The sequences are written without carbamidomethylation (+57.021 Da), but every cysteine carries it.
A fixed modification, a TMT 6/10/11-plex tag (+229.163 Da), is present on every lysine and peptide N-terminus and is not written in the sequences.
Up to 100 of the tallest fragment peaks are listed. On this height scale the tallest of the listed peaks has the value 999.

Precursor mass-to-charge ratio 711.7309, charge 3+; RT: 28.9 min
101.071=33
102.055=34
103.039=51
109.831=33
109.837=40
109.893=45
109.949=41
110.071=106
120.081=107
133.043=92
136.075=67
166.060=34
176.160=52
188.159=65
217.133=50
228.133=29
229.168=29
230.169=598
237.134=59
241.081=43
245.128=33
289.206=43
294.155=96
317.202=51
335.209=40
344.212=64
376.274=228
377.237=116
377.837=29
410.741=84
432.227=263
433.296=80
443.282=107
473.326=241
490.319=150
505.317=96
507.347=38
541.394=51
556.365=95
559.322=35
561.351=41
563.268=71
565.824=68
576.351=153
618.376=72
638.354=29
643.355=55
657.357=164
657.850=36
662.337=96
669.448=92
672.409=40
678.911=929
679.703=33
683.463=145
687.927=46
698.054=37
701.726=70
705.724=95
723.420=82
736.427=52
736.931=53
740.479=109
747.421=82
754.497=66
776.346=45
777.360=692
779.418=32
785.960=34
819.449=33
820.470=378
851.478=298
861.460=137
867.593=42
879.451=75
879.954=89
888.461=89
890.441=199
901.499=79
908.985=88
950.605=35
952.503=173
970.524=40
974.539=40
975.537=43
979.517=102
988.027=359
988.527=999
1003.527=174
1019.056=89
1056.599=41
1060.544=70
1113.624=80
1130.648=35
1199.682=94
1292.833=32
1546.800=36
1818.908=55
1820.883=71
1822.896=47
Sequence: SDMVDLLGPRPFAEK [confident, 99%]
Modifications: only the fixed ones
Theoretical neutral mass: 2132.1706 Da
Precursor mass error: +0.1 ppm
Explained intensity: 51%
Backbone bonds with an ion: 13 of 14
Precursor neutral mass: 2132.171 Da
Explained peaks: 102.055 Imm-E, 120.081 Imm-F, 217.133 internal PF-CO, 230.169 whole tag, 245.128 internal PF, 289.206 a1, 317.202 b1, 376.274 y1, 410.741 y5++, 432.227 b2, 505.317 y2, 559.322 y3-NH3, 563.268 b3, 565.824 y8++, 576.351 y3, 657.357 b10++, 662.337 b4, 678.911 y10++, 705.724 prec-H2O+++, 723.420 y4, 736.427 y11++, 736.931 y11++ 13C, 777.360 b5, 779.418 b12++, 785.960 y12++, 820.470 y5, 851.478 y13++, 879.451 b14++, 879.954 b14++ 13C, 890.441 b6, 908.985 y14++, 975.537 a7, 1003.527 b7, 1056.599 y7-NH3, 1060.544 b8, 1113.624 y8-NH3, 1130.648 y8
Likely co-fragmented peptide: NVIIAPLPK/2 at m/z 711.98, with 443.282 b2, 473.326 y2, 556.365 b3, 669.448 b4, 683.463 y4, 740.479 b5, 754.497 y5

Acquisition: The sample was taken from Gallus gallus. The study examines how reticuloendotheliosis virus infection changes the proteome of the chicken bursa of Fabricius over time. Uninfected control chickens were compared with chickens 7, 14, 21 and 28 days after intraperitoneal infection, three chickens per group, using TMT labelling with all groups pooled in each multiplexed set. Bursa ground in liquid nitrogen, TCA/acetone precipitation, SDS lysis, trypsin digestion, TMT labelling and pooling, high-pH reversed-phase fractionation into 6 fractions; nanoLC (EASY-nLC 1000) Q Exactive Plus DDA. Sample details: strain: specific-pathogen-free chicken; material: bursa of Fabricius; fraction: 5. Proteolytic enzyme: trypsin. Instrument used: Q Exactive Plus. Fragmentation used: HCD.